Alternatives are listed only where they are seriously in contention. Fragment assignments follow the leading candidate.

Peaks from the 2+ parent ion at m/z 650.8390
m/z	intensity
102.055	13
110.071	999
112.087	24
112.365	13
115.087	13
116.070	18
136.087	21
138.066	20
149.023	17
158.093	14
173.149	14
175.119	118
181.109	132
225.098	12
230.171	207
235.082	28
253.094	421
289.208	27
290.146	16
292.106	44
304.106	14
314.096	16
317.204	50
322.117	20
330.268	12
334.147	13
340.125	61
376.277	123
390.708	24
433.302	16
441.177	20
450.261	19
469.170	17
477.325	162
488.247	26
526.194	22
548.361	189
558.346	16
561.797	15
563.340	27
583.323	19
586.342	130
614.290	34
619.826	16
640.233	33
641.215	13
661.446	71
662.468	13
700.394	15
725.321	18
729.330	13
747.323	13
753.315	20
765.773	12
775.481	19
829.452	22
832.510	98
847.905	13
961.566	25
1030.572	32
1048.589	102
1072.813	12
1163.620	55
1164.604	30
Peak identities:
- y1, 376.277
- y2, 477.325
- y3, 548.361
- y4, 661.446
- y5, 775.481
- y6, 832.510
- y7, 961.566
- y8, 1048.589
- y9, 1163.620
- b2, 253.094
- b3, 340.125
- b4, 469.170
- b5, 526.194
- b6, 640.233
- b7, 753.315
- y8-H2O, 1030.572
- b2-H2O, 235.082
- b3-H2O, 322.117
- a2, 225.098
- a4, 441.177
- a7, 725.321
- immonium E, 102.055
- immonium H, 110.071
- tag ion, 230.171
Candidates, best first:
- HDSEGNLATK[TMT6plex] | confident
Elemental formula: C51[13C]4H90N15[15N]O20
Theoretical neutral mass: 1299.6622 Da
Error: +1.0 ppm
Source protein: Raftlin-2 (Rftn2, Q8CHX7)
Order not shown by the fragments: none

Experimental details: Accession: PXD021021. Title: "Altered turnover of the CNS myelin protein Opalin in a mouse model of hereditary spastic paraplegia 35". The specimen is from Mus musculus. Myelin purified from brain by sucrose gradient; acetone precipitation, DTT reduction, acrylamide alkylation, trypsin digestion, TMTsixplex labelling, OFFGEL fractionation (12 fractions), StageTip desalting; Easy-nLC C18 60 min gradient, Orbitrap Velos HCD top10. Conditions of this sample: material: brain myelin; mixed conditions: wild type and FA2H knockout at 6, 13 and 17 months. The enzyme used for digestion was trypsin. The data come from LTQ Orbitrap Velos. Fragments with a clear isotope pattern were recalculated as singly charged ions.